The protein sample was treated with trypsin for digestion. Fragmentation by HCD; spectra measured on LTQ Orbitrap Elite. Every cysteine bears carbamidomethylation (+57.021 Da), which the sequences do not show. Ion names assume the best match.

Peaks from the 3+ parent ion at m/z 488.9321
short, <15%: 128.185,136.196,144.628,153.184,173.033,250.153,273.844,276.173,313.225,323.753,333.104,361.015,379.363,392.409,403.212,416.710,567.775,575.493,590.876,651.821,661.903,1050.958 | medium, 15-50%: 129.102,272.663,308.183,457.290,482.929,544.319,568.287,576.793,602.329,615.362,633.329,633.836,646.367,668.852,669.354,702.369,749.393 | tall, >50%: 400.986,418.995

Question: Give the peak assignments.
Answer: y(5)(2+) 272.663 | y(6)(2+) 308.183 | b(3) 313.225 | b(8)-H2O(2+) 416.710 | y(4) 457.290 | prec-H2O(3+) 482.929 | y(5) 544.319 | y(11)-H2O(2+) 567.775 | y(11)(2+) 576.793 | y(6) 615.362 | y(12)(2+) 633.329 | y(12)(2+) 13C 633.836 | y(13)(2+) 668.852 | y(13)(2+) 13C 669.354 | b(7) 749.393

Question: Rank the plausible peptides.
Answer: KAIESYGTASGKPR
Match confidence: 99%

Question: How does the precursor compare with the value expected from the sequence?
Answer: Calc. m/z 488.9317, error +0.8 ppm.

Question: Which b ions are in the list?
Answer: b3 and b7.

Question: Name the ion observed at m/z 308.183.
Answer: m/z 308.183 is due to y(6)(2+), that is, the last 6 residues (ASGKPR), charge 2+.

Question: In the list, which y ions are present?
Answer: y4, y5, y6, y11, y12 and y13.